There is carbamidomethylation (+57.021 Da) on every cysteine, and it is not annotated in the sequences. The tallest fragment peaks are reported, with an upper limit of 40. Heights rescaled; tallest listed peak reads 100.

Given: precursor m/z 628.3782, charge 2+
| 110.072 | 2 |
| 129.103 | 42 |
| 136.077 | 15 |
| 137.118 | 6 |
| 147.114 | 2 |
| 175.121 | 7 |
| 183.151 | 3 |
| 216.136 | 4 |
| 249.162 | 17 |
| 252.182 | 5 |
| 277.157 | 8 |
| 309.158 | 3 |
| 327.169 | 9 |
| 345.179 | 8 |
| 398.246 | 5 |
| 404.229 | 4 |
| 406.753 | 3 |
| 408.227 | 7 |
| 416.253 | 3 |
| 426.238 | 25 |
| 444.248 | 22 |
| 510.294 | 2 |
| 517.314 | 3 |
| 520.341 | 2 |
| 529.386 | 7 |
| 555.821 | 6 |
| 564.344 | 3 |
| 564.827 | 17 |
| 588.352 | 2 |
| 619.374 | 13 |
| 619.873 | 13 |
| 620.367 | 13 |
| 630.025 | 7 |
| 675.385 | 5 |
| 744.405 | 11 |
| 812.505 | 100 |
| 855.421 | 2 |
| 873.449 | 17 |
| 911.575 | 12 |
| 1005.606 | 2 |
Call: ESKVPADLLKR
Probability correct: 0.99
Chemical formula: C55H98N16O17; Error: +9.8 ppm; Intensity explained: 54%; Bonds covered: 5 of 10; Observed mass: 1254.742 Da; Order taken from the database: E1-S2, P5-D7, L8-K10
Peaks accounted for:
812.51	y7
426.24	b4-H2O
444.25	b4
619.87	p-H2O^2 isotope
619.37	p-H2O^2
911.58	y8
327.17	b3-H2O
345.18	b3
175.12	y1
529.39	y4
398.25	y7-NH3^2
216.14	internal SK
406.75	y7^2
416.25	a4
510.29	internal PADLL
520.34	y9^2

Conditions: Sample organism: Homo sapiens. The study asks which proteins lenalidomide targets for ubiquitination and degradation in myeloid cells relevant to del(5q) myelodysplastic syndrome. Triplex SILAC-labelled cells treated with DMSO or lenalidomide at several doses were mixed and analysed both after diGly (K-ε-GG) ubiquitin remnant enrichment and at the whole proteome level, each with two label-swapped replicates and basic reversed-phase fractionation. Proteins were digested with trypsin. Fragmentation method: HCD.